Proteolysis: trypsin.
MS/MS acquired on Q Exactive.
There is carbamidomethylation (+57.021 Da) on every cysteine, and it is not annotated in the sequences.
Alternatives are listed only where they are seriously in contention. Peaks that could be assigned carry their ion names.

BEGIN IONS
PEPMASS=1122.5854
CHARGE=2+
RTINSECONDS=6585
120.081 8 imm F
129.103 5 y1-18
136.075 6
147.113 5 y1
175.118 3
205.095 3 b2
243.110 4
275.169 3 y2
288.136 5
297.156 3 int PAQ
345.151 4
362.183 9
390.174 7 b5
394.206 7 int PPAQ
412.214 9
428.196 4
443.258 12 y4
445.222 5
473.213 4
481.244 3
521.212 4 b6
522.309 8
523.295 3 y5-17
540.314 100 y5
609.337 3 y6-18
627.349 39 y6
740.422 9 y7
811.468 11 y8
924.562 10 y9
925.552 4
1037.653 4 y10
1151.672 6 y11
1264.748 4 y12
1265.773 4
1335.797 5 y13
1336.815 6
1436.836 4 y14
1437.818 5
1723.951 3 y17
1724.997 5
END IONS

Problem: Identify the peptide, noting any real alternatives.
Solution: GFGGAMTDATALNILALSPPAQK
Estimated probability: 0.99

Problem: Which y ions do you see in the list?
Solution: y1, y2, y4, y5, y6, y7, y8, y9, y10, y11, y12, y13, y14 and y17.

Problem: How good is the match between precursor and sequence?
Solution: Calculation gives m/z 1122.5883, hence an error of -2.6 ppm.

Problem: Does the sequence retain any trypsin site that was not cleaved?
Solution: No, none.